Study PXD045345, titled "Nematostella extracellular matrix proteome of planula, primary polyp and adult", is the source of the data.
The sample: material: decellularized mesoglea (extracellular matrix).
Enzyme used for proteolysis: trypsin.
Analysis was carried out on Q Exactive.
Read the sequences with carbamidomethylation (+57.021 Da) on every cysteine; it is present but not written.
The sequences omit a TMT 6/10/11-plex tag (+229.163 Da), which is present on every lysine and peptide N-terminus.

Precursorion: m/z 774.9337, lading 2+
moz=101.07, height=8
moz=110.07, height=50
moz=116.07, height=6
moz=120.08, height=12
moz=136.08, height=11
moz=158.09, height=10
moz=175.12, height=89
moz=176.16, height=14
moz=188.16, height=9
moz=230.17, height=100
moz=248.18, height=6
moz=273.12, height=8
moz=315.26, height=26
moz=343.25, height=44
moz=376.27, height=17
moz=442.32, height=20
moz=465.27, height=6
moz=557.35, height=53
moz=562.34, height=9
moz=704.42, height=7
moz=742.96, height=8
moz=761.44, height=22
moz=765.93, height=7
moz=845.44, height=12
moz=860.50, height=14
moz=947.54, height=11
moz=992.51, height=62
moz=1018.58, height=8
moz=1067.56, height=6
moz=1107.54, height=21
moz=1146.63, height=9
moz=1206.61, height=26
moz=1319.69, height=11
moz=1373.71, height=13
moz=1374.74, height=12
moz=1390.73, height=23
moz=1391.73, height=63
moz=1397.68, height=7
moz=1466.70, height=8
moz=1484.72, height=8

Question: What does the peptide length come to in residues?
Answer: 12 residues.

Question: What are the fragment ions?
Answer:
175.12: y1
845.44: y8
992.51: y9
1107.54: y10
1206.61: y11
343.25: b1
442.32: b2
557.35: b3
704.42: b4
761.44: b5
860.50: b6
947.54: b7
1018.58: b8
1146.63: b9
1374.74: b11
158.09: y1-NH3
273.12: y2-NH3
315.26: a1
765.93: precursor-H2O²⁺
101.07: imm Q
120.08: imm F
230.17: tag ion

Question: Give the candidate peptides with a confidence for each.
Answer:
* LVDFGVSAQLDR	very strong, 99%